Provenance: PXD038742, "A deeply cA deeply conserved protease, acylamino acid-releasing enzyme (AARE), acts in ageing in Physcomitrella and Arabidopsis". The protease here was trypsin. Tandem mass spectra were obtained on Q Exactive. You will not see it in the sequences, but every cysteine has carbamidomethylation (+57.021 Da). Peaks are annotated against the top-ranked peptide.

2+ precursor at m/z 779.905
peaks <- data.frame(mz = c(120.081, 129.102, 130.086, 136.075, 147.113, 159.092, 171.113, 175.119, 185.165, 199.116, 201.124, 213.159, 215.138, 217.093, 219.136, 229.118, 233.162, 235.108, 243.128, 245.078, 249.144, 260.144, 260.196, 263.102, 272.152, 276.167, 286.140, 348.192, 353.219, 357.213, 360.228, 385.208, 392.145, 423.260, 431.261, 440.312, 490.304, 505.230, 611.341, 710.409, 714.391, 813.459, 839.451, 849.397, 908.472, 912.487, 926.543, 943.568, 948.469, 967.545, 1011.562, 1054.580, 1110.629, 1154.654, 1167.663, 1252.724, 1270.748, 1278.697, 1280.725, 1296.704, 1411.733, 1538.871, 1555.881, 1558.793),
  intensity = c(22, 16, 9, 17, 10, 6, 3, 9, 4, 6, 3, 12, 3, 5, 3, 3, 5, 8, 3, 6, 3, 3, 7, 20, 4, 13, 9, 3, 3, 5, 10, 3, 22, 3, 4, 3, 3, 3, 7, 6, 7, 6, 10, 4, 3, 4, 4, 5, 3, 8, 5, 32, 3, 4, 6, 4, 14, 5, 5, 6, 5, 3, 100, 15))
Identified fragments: 120.081 = immonium F | 129.102 = y1-H2O | 130.086 = y1-NH3 | 136.075 = immonium Y | 147.113 = y1 | 235.108 = a2 | 260.196 = y2 | 263.102 = b2 | 357.213 = internal-KEV | 392.145 = b3 | 423.260 = y3 | 505.230 = b4 | 611.341 = y5 | 710.409 = y6 | 839.451 = y7 | 849.397 = b7 | 948.469 = b8 | 967.545 = y8 | 1054.580 = y9 | 1167.663 = y10 | 1278.697 = y11-H2O | 1296.704 = y11 | 1411.733 = y12 | 1558.793 = parent
Putative peptide: FDEISKEVSTYLK
Reliability: 99%
Mods: none | Elemental formula: C71H111N15O24 | Theoretical neutral mass: 1557.7926 Da | Explained intensity: 45% | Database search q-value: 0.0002 | Stretches of unproven order: S9-T10
Looks chimeric with: LGDVVEIVGLRETR (2+, m/z 778.44): 171.113 = b2 | 175.119 = y1 | 276.167 = y2 | 286.140 = b3 | 385.208 = b4 | 943.568 = y8 | 1270.748 = y11 | 1280.725 = b12